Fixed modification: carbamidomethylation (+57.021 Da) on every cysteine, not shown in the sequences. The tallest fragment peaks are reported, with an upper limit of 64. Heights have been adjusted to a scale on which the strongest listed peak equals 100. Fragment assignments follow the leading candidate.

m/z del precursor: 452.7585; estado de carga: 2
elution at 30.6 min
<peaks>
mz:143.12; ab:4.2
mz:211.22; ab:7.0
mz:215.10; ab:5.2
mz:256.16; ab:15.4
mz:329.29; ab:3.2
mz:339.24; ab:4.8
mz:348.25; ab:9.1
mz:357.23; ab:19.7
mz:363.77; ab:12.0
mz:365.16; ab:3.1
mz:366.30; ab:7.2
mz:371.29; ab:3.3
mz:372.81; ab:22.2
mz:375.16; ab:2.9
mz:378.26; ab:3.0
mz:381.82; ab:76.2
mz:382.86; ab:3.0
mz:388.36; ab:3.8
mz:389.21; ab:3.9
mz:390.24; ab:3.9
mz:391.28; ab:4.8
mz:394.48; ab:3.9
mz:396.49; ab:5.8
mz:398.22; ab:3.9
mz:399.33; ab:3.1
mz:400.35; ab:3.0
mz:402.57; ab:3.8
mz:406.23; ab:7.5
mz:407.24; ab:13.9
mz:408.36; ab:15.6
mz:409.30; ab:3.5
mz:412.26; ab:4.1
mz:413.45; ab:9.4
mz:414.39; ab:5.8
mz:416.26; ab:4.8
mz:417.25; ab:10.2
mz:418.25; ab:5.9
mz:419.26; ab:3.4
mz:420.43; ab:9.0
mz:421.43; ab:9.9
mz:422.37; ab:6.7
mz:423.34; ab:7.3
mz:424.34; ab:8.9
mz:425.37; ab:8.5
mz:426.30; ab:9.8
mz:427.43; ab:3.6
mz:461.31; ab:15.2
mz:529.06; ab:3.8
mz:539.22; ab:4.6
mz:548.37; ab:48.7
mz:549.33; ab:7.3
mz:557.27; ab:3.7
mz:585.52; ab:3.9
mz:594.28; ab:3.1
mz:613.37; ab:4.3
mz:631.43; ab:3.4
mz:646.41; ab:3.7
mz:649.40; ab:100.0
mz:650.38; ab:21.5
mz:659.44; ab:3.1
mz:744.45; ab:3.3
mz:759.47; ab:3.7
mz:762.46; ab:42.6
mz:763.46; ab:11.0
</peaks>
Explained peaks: b2 at 143.12, b3 at 256.16, a4 at 329.29, b4-H2O at 339.24, y3 at 348.25, b4 at 357.23, y7-H2O++ at 372.81, y7++ at 381.82, y8-H2O++ at 408.36, a5 at 416.26, y8++ at 417.25, b5-H2O at 426.30, b5-H2O M+1 at 427.43, y4 at 461.31, y5 at 548.37, y5 M+1 at 549.33, b6 at 557.27, y6-H2O at 631.43, y6 at 649.40, y6 M+1 at 650.38, y7-H2O at 744.45, y7 at 762.46, y7 M+1 at 763.46
Top candidate: AAITSLNSK - secure, 99%
PTMs: none
Formula: C38H69N11O14
Precursor error: -0.1 ppm
Share of listed intensity explained: 67%
Bonds covered: 6 of 8
Neutral mass: 903.502 Da
Residues the ladder does not order: N7-K9

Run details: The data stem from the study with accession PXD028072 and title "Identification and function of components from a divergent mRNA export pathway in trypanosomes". Sample organism: Trypanosoma cruzi Dm28c. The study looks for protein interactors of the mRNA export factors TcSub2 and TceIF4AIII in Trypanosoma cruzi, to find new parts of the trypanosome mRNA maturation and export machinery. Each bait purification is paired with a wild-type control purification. Experimental condition: strain: Dm28c; treatment: pull-down bait TcSub2. Proteins were cut into peptides with trypsin. The experiment used LTQ Orbitrap XL ETD as its mass spectrometer. The fragment scans are low resolution (about ±0.5 m/z).